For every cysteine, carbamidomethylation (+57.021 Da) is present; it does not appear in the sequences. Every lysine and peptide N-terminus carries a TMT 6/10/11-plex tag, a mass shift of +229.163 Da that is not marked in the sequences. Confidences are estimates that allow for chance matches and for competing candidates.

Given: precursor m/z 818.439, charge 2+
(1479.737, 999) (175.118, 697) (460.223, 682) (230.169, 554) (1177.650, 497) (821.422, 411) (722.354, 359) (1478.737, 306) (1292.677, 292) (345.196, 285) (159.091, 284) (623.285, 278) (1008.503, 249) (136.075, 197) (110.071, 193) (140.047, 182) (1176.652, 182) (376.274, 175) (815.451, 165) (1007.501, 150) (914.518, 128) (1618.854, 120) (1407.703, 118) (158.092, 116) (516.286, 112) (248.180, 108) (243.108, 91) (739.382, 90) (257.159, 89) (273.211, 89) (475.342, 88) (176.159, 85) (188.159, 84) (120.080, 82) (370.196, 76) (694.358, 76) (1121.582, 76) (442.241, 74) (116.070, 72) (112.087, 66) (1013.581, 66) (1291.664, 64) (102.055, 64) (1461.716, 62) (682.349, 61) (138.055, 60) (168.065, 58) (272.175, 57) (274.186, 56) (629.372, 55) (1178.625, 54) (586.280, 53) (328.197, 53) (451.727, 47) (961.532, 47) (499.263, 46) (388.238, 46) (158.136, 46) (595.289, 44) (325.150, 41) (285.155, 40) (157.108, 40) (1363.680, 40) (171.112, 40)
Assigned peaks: 175.118 [y1], 274.186 [y2], 516.286 [y5], 629.372 [y6], 815.451 [y7], 914.518 [y8], 1013.581 [y9], 1176.652 [y10], 345.196 [b1], 460.223 [b2], 623.285 [b3], 722.354 [b4], 821.422 [b5], 1007.501 [b6], 157.108 [y1-H2O], 158.092 [y1-NH3], 257.159 [y2-NH3], 328.197 [y3-NH3], 442.241 [y4-NH3], 499.263 [y5-NH3], 595.289 [a3], 694.358 [a4], 171.112 [int IG], 243.108 [int GNA], 285.155 [int IGN], 112.087 [Imm-R-NH3], 136.075 [Imm-Y], 159.091 [Imm-W], 230.169 [tag ion]
Plausible peptides:
1. DDYVVWIGNAVR, probability 99%
Calculated mass: 1634.8619 Da; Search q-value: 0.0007; From protein: DED domain-containing protein (NEMVEDRAFT_v1g238813, A7RJV4); Protein positions: 179-190; Neutral mass: 1634.863 Da

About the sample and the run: The sample comes from Nematostella vectensis. Cleaved with trypsin. The mass spectrometer used for acquisition was Q Exactive.